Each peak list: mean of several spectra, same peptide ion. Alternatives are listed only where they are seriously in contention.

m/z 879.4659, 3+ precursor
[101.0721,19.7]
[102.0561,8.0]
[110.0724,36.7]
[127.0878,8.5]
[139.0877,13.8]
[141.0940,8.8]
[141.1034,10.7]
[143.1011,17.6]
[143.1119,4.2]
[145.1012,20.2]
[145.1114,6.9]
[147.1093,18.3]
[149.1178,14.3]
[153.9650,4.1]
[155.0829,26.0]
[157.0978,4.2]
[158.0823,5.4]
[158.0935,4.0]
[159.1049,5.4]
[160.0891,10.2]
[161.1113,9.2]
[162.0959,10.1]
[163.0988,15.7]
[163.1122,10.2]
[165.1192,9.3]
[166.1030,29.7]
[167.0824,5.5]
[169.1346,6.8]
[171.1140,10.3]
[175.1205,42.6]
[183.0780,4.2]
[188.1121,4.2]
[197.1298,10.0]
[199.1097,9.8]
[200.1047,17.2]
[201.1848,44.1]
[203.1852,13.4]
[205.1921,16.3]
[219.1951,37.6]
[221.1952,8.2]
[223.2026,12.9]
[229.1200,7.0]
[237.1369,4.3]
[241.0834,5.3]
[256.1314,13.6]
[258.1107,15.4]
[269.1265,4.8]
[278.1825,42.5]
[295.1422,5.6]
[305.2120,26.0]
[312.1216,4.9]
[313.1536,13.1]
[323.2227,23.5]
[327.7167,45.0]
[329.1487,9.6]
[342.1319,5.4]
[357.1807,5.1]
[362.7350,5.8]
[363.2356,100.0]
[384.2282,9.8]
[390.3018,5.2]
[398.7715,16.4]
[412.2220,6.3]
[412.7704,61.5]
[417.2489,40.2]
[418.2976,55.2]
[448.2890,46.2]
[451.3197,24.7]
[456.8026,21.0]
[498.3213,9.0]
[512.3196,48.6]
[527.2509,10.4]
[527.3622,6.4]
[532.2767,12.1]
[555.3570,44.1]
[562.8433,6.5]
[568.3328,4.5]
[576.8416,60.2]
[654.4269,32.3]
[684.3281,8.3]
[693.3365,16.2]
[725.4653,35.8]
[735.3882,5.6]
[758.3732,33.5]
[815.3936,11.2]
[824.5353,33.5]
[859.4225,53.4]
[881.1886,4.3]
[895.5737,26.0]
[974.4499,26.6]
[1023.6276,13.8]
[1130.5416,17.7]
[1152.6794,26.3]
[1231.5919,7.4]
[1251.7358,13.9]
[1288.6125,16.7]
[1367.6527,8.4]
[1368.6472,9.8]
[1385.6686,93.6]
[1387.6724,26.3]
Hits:
- (+304.21)-IHVAVAQEVPGTGVDTPEDLER - 99%
PTMs: an iTRAQ 8-plex tag on the N-terminus
Intensity explained: 71%
Backbone bonds with an ion: 18 of 21
Protein's organism: Escherichia coli
Annotation:
101.0721  imm Q
102.0561  imm E
110.0724  imm H
127.0878  internal PG-CO
155.0829  internal PG
157.0978  internal GV
158.0935  y1-NH3
169.1346  internal VP-CO
171.1140  internal VA
175.1205  y1
197.1298  internal VP
199.1097  internal TP
200.1047  internal AQ
229.1200  internal EV
237.1369  internal HV
256.1314  internal PGT
258.1107  internal QE
278.1825  b2(2+)
305.2120  intact tag
313.1536  internal PGTG
327.7167  b3(2+)
329.1487  internal AQE
342.1319  internal PED
357.1807  internal QEV
363.2356  b4(2+)
390.3018  a1
412.2220  internal PGTGV
412.7704  b5(2+)
417.2489  y3
418.2976  b1
448.2890  b6(2+)
512.3196  b7(2+)
527.2509  internal PGTGVD
527.3622  a2
532.2767  y4
555.3570  b2
568.3328  b8-NH3(2+)
576.8416  b8(2+)
654.4269  b3
684.3281  y13-H2O(2+)
693.3365  y13(2+)
725.4653  b4
758.3732  y6
824.5353  b5
859.4225  y7
895.5737  b6
974.4499  y8
1023.6276  b7
1130.5416  y10
1152.6794  b8
1231.5919  y11
1251.7358  b9
1288.6125  y12
1367.6527  y13-H2O
1368.6472  y13-NH3
1385.6686  y13

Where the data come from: The sample is from Escherichia coli. Note that fragmentation was by HCD.